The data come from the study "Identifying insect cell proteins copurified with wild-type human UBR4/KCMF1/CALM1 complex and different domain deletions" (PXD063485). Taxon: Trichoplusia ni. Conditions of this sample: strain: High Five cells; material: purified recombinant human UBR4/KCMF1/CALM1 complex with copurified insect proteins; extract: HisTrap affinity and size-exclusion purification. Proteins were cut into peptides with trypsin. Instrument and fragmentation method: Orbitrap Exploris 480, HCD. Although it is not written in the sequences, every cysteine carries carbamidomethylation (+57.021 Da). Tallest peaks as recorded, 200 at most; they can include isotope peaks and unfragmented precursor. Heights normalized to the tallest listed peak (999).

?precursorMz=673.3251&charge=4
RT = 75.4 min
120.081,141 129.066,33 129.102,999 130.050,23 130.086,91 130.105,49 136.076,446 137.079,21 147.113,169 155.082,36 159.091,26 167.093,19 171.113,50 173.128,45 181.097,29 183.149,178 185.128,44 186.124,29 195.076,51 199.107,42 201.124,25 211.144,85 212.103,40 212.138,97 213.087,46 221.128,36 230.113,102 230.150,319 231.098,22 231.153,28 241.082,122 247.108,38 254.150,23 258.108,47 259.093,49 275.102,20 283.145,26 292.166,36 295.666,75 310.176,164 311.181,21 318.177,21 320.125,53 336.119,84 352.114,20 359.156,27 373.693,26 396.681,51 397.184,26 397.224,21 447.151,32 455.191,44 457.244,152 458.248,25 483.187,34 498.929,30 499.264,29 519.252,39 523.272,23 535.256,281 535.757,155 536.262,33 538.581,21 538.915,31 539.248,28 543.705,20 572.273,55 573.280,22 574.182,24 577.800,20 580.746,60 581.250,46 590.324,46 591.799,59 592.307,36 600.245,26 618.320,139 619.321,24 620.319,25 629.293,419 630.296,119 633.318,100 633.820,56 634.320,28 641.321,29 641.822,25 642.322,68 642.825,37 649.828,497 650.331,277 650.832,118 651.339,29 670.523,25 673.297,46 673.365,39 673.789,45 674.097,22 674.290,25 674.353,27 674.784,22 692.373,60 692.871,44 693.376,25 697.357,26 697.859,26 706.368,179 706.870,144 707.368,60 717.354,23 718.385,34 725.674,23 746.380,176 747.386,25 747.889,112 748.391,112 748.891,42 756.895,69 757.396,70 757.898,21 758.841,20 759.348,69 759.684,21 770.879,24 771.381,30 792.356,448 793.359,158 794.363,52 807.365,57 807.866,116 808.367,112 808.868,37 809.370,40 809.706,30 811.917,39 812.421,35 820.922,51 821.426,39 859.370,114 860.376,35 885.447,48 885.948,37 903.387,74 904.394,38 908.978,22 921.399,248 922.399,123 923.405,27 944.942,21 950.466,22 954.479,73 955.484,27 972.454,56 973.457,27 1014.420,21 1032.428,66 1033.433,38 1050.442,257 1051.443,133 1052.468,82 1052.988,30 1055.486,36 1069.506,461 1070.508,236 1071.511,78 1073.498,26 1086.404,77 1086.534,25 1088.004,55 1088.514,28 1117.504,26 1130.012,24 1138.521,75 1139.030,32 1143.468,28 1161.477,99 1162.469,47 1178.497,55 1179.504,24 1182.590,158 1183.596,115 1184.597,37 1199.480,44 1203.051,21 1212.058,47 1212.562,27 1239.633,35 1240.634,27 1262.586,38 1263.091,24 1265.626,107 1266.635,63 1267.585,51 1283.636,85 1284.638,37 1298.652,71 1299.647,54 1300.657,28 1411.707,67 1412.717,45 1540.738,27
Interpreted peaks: 147.11 y1; 310.18 y2; 457.24 y3; 572.27 y4; 629.29 y5; 792.36 y6; 396.68 y6^2; 921.40 y7; 1050.44 y8; 1178.50 y9; 230.15 b2; 1298.65 b11; 649.83 b11^2; 706.37 b12^2; 756.90 b13^2; 820.92 b14^2; 885.45 b15^2; 129.10 y1-H2O; 130.09 y1-NH3; 292.17 y2-H2O; 903.39 y7-H2O; 1032.43 y8-H2O; 1161.48 y9-NH3; 580.75 y9-H2O^2; 212.14 b2-H2O; 641.32 b11-NH3^2; 747.89 b13-H2O^2; 811.92 b14-H2O^2; 183.15 int PI-CO; 211.14 int PI; 212.10 int TQ-H2O; 230.11 int TQ; 231.10 int EE-CO; 241.08 int EE-H2O; 258.11 int QE; 259.09 int EE; 320.13 int GDF; 336.12 int YGD; 359.16 int TQE; 397.22 int PIW; 483.19 int YGDF; 120.08 imm F; 136.08 imm Y; 159.09 imm W; 130.11 y1-H2O isotope; 137.08 imm Y isotope; 231.15 b2 isotope; 311.18 y2 isotope; 397.18 y6^2 isotope; 458.25 y3 isotope; 573.28 y4 isotope; 581.25 y9-H2O^2 isotope; 630.30 y5 isotope; 641.82 b11-NH3^2 isotope; 650.33 b11^2 isotope; 650.83 b11^2 2nd isotope; 651.34 b11^2 3rd isotope; 706.87 b12^2 isotope; 707.37 b12^2 2nd isotope; 748.39 b13-H2O^2 isotope; 748.89 b13-H2O^2 2nd isotope; 757.40 b13^2 isotope; 757.90 b13^2 2nd isotope; 793.36 y6 isotope; 794.36 y6 2nd isotope; 812.42 b14-H2O^2 isotope; 821.43 b14^2 isotope; 885.95 b15^2 isotope; 904.39 y7-H2O isotope; 922.40 y7 isotope; 923.41 y7 2nd isotope; 1033.43 y8-H2O isotope; 1051.44 y8 isotope; 1179.50 y9 isotope; 1299.65 b11 isotope; 1300.66 b11 2nd isotope
Possible peptides:
#1 TKPIWTRNADDITQEEYGDFYK [99%]
Mods: none | Formula: C121H176N30O40 | Error: +2.0 ppm | From protein: Heat shock protein 83 (LOC113496266, A0A7E5VSK5)